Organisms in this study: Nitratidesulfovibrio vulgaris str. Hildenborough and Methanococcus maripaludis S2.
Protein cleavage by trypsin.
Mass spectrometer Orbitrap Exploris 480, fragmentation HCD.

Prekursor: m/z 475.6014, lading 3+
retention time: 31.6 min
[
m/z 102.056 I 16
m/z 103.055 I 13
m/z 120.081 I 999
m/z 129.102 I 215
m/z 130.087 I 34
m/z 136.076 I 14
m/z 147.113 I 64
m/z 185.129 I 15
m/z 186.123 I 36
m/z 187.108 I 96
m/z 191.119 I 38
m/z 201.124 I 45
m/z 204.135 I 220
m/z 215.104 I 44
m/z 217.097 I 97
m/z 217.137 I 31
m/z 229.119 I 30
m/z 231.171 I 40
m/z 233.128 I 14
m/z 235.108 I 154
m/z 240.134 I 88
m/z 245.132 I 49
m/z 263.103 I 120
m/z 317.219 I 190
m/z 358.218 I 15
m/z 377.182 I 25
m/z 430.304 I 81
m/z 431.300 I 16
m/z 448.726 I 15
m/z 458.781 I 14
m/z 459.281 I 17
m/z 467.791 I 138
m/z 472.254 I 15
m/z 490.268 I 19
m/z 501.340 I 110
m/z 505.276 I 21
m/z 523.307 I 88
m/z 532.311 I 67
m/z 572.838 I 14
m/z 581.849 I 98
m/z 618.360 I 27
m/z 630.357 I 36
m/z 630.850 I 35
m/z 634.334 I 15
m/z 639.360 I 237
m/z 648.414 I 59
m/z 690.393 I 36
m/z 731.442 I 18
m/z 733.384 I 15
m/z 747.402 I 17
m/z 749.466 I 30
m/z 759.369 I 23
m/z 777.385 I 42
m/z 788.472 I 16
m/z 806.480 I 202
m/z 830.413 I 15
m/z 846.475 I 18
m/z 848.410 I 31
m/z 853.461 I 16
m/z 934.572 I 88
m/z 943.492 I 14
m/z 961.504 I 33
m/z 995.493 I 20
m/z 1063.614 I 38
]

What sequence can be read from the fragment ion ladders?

Taking the precursor at m/z 475.6014 with its charge of 3+, we get a neutral mass of 1423.782 Da.

y ladder from the C-terminus, baseline water + proton = 19.018:
y1 147.113: +128.095 = K
y2 204.135: +57.022 = G
y3 317.219: +113.084 = L/I
y4 430.304: +113.085 = L/I
y5 501.340: +71.036 = A
y6 648.414: +147.074 = F
y8 806.480: +158.066 = a gap that fits A + S, or G + T (order open)
y9 934.572: +128.092 = K
y10 1063.614: +129.042 = E
Last y ion to whole peptide (MH+): 361.18 = an unread stretch

b ions: N-terminus first, starting mass one proton (1.007):
b2 263.103: +262.096 = a gap that fits D + F, or M + M (order open)
b(n) 777.385: +514.282 = an unread stretch
b(n) 995.493: +218.108 = a gap that fits A + F (order open)

The complement of y 1063.614 lies 99.08 from b 263.103: V

These singly charged ions give only part of the sequence: {262.096}VEK{158.066}FALLGK. Mass does not tell L from I, so L stands for either.

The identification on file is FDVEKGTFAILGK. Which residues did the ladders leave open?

- FD: calculated 262.095, observed 262.096
- GT: calculated 158.069, observed 158.066
Whole peptide: calculated 1423.771 Da, measured 1423.782.

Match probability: 99%
Peak assignments:
m/z 102.056: immonium E
m/z 120.081: immonium F
m/z 129.102: y1-H2O
m/z 130.087: y1-NH3
m/z 147.113: y1
m/z 185.129: internal AI
m/z 186.123: y2-H2O
m/z 187.108: y2-NH3
m/z 201.124: internal VE-CO
m/z 204.135: y2
m/z 215.104: internal DV
m/z 229.119: internal VE
m/z 235.108: a2
m/z 263.103: b2
m/z 317.219: y3
m/z 377.182: internal GTFA
m/z 430.304: y4
m/z 458.781: y9-H2O^2
m/z 459.281: y9-NH3^2
m/z 467.791: y9^2
m/z 501.340: y5
m/z 523.307: y10-H2O^2
m/z 532.311: y10^2
m/z 572.838: y11-H2O^2
m/z 581.849: y11^2
m/z 630.357: y12-H2O^2
m/z 630.850: y12-NH3^2
m/z 639.360: y12^2
m/z 648.414: y6
m/z 731.442: y7-H2O
m/z 759.369: b7-H2O
m/z 777.385: b7
m/z 788.472: y8-H2O
m/z 806.480: y8
m/z 934.572: y9
m/z 995.493: b9
m/z 1063.614: y10